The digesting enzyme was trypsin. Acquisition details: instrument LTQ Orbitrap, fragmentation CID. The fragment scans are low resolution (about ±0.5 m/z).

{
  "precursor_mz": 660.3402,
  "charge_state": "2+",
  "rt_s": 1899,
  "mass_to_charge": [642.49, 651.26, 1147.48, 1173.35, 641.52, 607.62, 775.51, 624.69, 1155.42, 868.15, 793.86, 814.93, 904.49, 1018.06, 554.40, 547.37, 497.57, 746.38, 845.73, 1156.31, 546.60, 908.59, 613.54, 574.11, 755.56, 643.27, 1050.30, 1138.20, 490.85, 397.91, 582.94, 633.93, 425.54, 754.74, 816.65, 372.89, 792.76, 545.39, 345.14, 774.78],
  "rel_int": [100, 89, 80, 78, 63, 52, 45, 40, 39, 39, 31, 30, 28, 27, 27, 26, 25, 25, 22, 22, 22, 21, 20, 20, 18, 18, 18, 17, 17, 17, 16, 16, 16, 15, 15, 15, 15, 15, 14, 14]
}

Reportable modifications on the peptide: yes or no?
Modifications to report: none.

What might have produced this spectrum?
ATENEDLSSLIK (near certain)

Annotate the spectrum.
- y5, 547.37
- y7, 775.51
- y8, 904.49
- y10, 1147.48
- y11^2, 624.69
- b5, 545.39
- b11, 1173.35
- b11-H2O, 1155.42
- precursor-H2O^2, 651.26
- b11-H2O+i, 1156.31

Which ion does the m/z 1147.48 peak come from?
Ion: y10. m/z: 1147.48. Corresponds to the last 10 residues (ENEDLSSLIK), charge 1+.

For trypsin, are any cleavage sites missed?
No.